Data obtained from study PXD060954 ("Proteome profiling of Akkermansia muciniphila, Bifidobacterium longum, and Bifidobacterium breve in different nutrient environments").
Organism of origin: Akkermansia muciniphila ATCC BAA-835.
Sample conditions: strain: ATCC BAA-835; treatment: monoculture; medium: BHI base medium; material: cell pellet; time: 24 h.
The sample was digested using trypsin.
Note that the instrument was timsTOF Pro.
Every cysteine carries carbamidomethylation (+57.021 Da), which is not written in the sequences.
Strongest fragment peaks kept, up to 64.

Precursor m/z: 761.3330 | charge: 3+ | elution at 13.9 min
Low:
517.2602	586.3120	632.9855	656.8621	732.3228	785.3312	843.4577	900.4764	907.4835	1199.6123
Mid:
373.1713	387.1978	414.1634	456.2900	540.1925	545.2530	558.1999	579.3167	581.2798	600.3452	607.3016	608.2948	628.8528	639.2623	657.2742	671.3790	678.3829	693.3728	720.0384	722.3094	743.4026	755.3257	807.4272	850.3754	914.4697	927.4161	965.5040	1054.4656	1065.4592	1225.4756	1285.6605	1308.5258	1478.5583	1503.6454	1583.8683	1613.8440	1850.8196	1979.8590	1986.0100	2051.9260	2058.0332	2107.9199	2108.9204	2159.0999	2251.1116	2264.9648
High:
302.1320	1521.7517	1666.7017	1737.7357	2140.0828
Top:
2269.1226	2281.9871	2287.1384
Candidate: SSGAEIAGVFHCPSADDGHPDR
Confidence in the match: 90%
Modifications: only the fixed ones
Formula: C94H140N30O35S
Monoisotopic mass: 2280.9818 Da
Error: -2.0 ppm
Intensity explained: 31%
Cleavages seen: 8 of 21
From protein: D,D-heptose 1,7-bisphosphate phosphatase (Amuc_0413, B2UND9)
Organism: Akkermansia muciniphila
Measured neutral mass: 2280.977 Da
Labelled peaks: 387.1978 y3, 414.1634 b5-H2O, 517.2602 a6, 545.2530 b6, 581.2798 y5, 732.3228 y21^3+, 755.3257 precursor-H2O^3+, 1054.4656 y20^2+, 1666.7017 y15, 1737.7357 y16, 1850.8196 y17, 1979.8590 y18, 2107.9199 y20, 2108.9204 y20 iso1, 2281.9871 precursor